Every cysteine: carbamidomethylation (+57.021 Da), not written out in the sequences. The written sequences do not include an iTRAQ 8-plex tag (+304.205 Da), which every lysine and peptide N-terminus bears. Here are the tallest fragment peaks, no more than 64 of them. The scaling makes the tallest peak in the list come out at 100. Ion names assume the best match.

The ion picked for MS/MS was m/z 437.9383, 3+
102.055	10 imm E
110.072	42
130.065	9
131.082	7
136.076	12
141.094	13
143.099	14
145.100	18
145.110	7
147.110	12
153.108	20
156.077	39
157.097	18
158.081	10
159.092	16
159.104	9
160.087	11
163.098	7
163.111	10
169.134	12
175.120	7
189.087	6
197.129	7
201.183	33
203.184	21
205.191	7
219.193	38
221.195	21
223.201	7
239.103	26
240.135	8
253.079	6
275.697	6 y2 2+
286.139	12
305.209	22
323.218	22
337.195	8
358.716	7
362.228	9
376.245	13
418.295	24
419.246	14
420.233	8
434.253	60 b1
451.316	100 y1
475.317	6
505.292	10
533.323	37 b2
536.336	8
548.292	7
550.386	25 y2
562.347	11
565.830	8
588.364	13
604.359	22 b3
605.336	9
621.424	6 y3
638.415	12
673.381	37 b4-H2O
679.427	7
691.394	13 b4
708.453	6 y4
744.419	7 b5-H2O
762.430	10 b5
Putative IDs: {"EVASAVK": "99%"}
Molecular formula: C44[13C]14H102N14[15N]2O17 | Calculated mass: 1310.8019 Da | Matched intensity: 32% | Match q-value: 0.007 | Residues the ladder does not order: none

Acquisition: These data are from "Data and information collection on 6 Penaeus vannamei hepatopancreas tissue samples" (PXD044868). Sample source (organism): Penaeus vannamei. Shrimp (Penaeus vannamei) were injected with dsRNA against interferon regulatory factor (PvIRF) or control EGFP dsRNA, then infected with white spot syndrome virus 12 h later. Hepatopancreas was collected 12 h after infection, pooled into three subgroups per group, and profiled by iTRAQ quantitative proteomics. Sample conditions: material: hepatopancreas; treatment: white spot syndrome virus infection; time: 12 h post infection. Proteolysis was carried out with trypsin. Instrument: Q Exactive HF.